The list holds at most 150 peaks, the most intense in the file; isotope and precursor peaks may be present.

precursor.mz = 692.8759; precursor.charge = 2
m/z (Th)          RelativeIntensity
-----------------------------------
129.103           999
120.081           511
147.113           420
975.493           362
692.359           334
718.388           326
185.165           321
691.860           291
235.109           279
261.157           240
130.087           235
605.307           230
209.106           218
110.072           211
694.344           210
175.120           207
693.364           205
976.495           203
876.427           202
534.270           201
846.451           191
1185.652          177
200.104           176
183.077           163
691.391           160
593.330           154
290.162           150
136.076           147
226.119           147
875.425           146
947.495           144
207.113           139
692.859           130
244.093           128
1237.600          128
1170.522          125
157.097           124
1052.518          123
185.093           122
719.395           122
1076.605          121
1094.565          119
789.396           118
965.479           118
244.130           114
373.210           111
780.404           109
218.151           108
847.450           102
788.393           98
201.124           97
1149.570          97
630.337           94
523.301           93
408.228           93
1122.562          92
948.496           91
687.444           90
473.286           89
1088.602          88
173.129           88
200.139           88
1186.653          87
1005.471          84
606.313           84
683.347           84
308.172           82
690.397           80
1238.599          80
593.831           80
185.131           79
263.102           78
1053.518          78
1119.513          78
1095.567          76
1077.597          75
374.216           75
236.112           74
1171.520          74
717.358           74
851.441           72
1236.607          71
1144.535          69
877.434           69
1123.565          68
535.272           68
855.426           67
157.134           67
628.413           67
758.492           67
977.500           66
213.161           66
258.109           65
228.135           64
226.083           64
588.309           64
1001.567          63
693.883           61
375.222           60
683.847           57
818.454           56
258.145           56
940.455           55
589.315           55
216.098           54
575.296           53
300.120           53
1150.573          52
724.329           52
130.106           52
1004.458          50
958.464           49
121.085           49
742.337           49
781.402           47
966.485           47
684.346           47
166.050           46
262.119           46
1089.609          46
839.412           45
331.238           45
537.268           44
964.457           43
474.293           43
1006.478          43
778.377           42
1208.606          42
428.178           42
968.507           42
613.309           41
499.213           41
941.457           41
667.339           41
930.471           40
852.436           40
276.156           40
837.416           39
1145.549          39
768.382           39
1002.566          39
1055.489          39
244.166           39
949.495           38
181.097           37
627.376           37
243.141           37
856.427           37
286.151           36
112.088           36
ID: AQPSDQAGSVILAK
Assignment confidence: confident, 99%
Alternative assignments: none found
Calculated mass: 1383.7358 Da; Mass error: +1.0 ppm; Matched intensity: 20%; Backbone bonds with an ion: 8 of 13; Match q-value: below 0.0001; Order not fixed by the main ion series: A1-Q2, Q6-A7, G8-I11
Annotation: 147.11 y1, 218.15 y2, 331.24 y3, 687.44 y7, 1001.57 y10, 1088.60 y11, 1185.65 y12, 593.33 y12++, 200.10 b2, 499.21 b5, 129.10 y1-H2O, 130.09 y1-NH3, 200.14 y2-H2O, 201.12 y2-NH3, 183.08 b2-NH3, 130.11 y1-H2O 13C, 593.83 y12++ 13C, 1002.57 y10 13C, 1089.61 y11 13C, 1186.65 y12 13C

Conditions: Proteins were proteolysed with trypsin. The technique used to fragment the peptides was HCD.